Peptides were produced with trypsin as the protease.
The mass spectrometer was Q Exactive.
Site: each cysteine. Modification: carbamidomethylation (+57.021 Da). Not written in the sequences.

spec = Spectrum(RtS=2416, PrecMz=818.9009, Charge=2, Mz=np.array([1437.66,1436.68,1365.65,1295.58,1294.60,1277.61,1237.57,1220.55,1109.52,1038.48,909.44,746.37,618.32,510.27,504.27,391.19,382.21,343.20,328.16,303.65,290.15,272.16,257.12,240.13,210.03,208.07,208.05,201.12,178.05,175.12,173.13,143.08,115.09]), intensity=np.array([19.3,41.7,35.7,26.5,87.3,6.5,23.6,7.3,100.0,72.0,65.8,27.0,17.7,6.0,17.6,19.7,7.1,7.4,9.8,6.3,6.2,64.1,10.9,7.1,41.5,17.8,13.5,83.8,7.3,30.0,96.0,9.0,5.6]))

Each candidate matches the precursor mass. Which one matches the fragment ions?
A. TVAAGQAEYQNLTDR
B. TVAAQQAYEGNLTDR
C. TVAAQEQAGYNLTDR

Final answer: A, TVAAGQAEYQNLTDR. Count the b and y ions that match: 16 for A, 12 for B and 12 for C.

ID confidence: very high
Peak assignments:
115.09	internal AA-CO
143.08	internal AA
173.13	a2
175.12	y1
201.12	b2
257.12	internal AGQ
272.16	b3
290.15	y2
328.16	internal AAGQ
343.20	b4
382.21	b5-H2O
391.19	y3
504.27	y4
510.27	b6-H2O
618.32	y5
746.37	y6
909.44	y7
1038.48	y8
1109.52	y9
1220.55	y10-NH3
1237.57	y10
1294.60	y11
1365.65	y12
1436.68	y13